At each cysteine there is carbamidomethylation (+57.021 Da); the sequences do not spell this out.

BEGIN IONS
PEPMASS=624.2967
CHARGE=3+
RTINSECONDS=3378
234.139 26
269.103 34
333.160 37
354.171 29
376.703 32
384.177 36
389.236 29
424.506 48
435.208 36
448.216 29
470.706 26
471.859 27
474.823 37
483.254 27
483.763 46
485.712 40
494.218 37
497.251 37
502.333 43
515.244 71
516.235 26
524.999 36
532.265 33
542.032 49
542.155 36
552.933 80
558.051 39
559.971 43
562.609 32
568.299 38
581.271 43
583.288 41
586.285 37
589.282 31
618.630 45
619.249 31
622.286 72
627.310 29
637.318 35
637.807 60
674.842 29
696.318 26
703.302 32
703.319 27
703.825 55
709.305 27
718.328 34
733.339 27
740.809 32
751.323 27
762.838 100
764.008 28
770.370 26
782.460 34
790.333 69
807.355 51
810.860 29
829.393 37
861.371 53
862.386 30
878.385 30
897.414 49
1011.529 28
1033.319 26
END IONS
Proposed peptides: not identified
Precursor neutral mass: 1869.868 Da

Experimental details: Sample conditions: organism: Macaca fascicularis; material: sperm. The enzyme used for digestion was trypsin. Acquisition instrument: timsTOF Pro.